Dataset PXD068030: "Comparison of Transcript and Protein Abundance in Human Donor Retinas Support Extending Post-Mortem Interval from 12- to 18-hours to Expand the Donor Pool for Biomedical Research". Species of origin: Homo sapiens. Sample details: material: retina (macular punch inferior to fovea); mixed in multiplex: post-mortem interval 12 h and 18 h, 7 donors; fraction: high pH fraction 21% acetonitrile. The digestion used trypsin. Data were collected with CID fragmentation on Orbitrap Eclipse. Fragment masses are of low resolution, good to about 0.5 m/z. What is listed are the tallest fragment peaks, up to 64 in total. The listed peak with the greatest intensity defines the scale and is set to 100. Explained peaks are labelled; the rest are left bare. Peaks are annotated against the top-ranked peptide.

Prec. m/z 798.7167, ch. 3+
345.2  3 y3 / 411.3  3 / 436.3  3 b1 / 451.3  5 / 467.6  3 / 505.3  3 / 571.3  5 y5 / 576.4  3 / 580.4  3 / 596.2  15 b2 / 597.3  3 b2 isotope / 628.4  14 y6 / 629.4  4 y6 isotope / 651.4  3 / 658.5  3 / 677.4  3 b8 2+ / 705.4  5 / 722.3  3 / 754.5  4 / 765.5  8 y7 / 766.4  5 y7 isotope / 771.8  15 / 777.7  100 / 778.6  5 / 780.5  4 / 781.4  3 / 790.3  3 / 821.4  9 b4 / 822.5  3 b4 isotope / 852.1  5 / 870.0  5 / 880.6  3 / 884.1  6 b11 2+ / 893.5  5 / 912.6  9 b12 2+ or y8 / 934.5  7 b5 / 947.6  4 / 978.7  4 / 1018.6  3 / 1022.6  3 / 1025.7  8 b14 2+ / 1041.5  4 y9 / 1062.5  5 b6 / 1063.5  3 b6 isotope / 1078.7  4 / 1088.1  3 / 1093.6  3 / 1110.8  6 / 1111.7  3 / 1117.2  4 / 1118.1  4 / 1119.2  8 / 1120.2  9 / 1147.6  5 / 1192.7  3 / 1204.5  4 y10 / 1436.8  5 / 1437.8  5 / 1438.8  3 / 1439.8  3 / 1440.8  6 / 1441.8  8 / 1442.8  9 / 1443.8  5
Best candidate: (tmtpro)-MC(cam)PQLQQYEM(ox)HGPEGLR
Estimated confidence: 99%
Close rivals: none
Modifications: a TMTpro tag on the N-terminus, carbamidomethylation on C2 and oxidation on M10
Formula: C95[13C]7H161N27[15N]2O31S3
Monoisotopic mass: 2393.1251 Da
Mass error: +1.3 ppm
Explained intensity: 29%
Backbone bonds with an ion: 11 of 16
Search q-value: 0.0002
Species: Homo sapiens
Stretches of unproven order: P3-Q4, E9-M10, P13-E14, G15-R17